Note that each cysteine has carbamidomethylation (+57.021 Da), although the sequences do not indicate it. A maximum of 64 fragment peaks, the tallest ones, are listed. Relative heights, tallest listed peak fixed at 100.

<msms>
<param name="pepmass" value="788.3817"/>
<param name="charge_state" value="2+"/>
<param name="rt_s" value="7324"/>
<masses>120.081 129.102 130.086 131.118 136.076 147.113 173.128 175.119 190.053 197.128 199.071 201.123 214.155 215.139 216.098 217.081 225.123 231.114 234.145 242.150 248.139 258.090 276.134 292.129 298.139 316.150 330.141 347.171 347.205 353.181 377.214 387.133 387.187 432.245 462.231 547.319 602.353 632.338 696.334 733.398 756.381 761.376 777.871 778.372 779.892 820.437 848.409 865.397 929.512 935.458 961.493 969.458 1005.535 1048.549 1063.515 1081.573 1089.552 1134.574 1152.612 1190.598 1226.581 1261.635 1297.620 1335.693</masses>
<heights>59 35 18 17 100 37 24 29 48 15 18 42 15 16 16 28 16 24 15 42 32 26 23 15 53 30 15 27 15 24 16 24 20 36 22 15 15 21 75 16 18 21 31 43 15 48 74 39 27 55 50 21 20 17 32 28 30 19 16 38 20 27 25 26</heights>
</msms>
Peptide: (ac)-M(ox)FSAGAESLLHQAR
Probability correct: 60%
Neutral mass: 1574.749 Da
Matched peaks:
- 120.081: imm. F
- 190.053: b1
- 175.119: y1
- 1081.573: y10
- 756.381: p-CH4SO^2
- 1152.612: y11

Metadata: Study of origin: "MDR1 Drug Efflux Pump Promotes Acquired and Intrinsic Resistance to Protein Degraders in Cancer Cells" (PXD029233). The sample was obtained from Homo sapiens. The sample: strain: SUM159; material: cancer cells; resistance: MZ1-resistant; extract: total proteome. Protein digestion was performed with trypsin. For these spectra the fragmentation method was HCD.